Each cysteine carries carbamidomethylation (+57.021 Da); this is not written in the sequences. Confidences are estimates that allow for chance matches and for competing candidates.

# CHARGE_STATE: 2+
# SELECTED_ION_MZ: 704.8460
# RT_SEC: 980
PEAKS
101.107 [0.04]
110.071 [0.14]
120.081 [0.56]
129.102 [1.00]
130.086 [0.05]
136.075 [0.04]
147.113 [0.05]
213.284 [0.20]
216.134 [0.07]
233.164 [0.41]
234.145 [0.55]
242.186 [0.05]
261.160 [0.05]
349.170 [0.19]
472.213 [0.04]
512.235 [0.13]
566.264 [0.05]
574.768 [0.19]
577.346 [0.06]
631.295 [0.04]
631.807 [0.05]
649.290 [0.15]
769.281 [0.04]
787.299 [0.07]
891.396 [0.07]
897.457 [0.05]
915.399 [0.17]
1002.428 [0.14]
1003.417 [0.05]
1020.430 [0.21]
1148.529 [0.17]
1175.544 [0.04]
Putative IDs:
#1 FLKENQHYDSK (confidence 99%)
PTMs: none
Molecular formula: C63H93N17O20
Monoisotopic mass: 1407.6783 Da
Bond coverage: 8 of 10
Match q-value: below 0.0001
Order not fixed by the main ion series: F1-L2, N5-Q6
Peak assignments: 147.113 = y1 +K | 234.145 = y2 +S | 349.170 = y3 +D | 512.235 = y4 +Y | 649.290 = y5 +H | 891.396 = y7 +NQ | 1020.430 = y8 +E | 1148.529 = y9 +K | 574.768 = y9²⁺ | 261.160 = b2 +FL | 897.457 = b7 | 1175.544 = b9 +YD | 129.102 = y1-H2O | 130.086 = y1-NH3 | 216.134 = y2-H2O | 1002.428 = y8-H2O | 1003.417 = y8-NH3 | 233.164 = a2 | 242.186 = int LK | 101.107 = immonium K | 110.071 = immonium H | 120.081 = immonium F | 136.075 = immonium Y

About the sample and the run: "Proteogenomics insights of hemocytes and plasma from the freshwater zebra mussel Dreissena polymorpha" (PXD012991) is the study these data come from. This sample is of Dreissena polymorpha origin. Peptides were generated by digestion with trypsin. The instrument used was Q Exactive.